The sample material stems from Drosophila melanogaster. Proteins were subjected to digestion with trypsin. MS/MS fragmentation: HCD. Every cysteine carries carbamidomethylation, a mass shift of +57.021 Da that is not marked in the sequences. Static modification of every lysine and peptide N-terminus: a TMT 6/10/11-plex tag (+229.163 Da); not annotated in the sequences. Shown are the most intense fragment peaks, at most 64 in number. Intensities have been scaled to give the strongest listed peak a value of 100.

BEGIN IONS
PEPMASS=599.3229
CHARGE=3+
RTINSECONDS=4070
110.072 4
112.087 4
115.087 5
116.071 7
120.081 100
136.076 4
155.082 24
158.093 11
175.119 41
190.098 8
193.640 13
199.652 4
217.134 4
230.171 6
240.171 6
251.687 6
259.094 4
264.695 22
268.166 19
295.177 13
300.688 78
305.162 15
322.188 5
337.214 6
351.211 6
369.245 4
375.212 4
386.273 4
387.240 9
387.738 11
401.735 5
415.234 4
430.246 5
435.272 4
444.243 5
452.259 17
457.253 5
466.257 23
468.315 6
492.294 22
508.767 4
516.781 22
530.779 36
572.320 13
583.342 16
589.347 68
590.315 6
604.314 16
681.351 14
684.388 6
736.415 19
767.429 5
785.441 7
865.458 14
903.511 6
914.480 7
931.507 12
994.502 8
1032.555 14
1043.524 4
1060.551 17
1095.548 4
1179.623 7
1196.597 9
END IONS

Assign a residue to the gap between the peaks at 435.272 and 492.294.
The residue matching the gap of 57.022 is glycine (G), residue mass 57.021.

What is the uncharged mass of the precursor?
M = (m/z − 1.00728) × 3 = 1794.947 Da.

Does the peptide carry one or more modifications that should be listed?
None.

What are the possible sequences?
RVDTTEEFPGLFR
Confidence in the match: near certain

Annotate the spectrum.
120.08 (immonium F) | 300.69 (b3++) | 589.35 (y5) | 175.12 (y1) | 530.78 (b7++) | 155.08 (PG internal) | 466.26 (b6++) | 492.29 (y4) | 736.42 (y6) | 268.17 (PGL internal) | 1060.55 (b7) | 583.34 (b3-NH3) | 604.31 (b8++) | 305.16 (y2-NH3) | 865.46 (y7) | 681.35 (b10++) | 1032.56 (a7) | 193.64 (b1++) | 295.18 (y5++) | 572.32 (y5-NH3) | 931.51 (b6) | 158.09 (y1-NH3) | 1196.60 (y10) | 994.50 (y8) | 785.44 (b5-NH3) | 914.48 (b6-NH3) | 903.51 (a6) | 684.39 (b4-NH3) | 230.17 (whole tag) | 468.32 (b2-NH3) | 351.21 (b4++) | 401.74 (b5++) | 322.19 (y2) | 457.25 (b6-H2O++) | 1043.52 (b7-NH3) | 435.27 (y3) | 415.23 (FPGL internal) | 112.09 (immonium R-NH3) | 259.09 (EE internal) | 386.27 (b1) | 1095.55 (y9)

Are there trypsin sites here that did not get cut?
1, namely after R1.

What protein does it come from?
Acetyl-CoA carboxylase, isoform A (Acc, A1Z784), residues 460 to 472; number of other genes with the same peptide: 1.

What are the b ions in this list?
b1, b3, b4, b5, b6, b7, b8 and b10.